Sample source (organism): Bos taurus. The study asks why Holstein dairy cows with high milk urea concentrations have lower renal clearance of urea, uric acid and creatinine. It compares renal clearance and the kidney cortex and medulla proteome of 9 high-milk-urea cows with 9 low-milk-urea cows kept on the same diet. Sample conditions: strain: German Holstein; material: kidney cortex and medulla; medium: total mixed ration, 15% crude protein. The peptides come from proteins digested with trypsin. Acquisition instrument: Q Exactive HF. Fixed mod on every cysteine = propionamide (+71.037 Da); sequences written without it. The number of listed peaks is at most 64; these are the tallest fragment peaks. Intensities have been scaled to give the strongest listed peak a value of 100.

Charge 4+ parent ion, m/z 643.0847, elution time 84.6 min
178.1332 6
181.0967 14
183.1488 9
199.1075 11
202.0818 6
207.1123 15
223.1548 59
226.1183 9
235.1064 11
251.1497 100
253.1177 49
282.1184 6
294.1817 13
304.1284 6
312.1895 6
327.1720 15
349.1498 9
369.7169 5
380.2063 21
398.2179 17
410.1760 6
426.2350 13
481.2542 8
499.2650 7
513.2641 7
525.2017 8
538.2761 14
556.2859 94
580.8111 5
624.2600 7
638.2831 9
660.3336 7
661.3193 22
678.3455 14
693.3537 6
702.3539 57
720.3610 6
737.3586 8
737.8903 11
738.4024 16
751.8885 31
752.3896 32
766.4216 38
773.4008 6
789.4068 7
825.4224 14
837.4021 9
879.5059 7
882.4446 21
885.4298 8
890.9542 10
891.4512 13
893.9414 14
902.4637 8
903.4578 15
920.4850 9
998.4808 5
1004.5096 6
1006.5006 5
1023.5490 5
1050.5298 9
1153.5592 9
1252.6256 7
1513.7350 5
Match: HLFTGPILSGHQDVFNKPTLNSF
Confidence: very high, 99%
Formula: C119H177N31O33; Calculated mass: 2568.3125 Da; Mass error: -1.1 ppm; Bond coverage: 14 of 22; Organism: Bos taurus; Cleavage: one end was not made by the enzyme; Residues the ladder does not order: H1-L2, S9-H11, Q12-D13, P18-N21, S22-F23
Fragment matches:
* 253.1177 = y2
* 678.3455 = y6
* 920.4850 = y8
* 251.1497 = b2
* 398.2179 = b3
* 499.2650 = b4
* 556.2859 = b5
* 327.1720 = b6^2
* 766.4216 = b7
* 879.5059 = b8
* 580.8111 = b11^2
* 702.3539 = b13^2
* 751.8885 = b14^2
* 825.4224 = b15^2
* 882.4446 = b16^2
* 235.1064 = y2-H2O
* 349.1498 = y3-H2O
* 660.3336 = y6-H2O
* 661.3193 = y6-NH3
* 789.4068 = y7-NH3
* 903.4578 = y8-NH3
* 1050.5298 = y9-NH3
* 837.4021 = y15-NH3^2
* 893.9414 = y16-NH3^2
* 380.2063 = b3-H2O
* 481.2542 = b4-H2O
* 538.2761 = b5-H2O
* 693.3537 = b13-H2O^2
* 223.1548 = a2
* 181.0967 = internal PT-H2O
* 199.1075 = internal PT
* 202.0818 = internal NS
* 282.1184 = internal SGH
* 294.1817 = internal PTL-H2O
* 312.1895 = internal PTL
* 410.1760 = internal SGHQ
* 426.2350 = internal PTLN
* 513.2641 = internal PTLNS
* 752.3896 = b14^2 isotope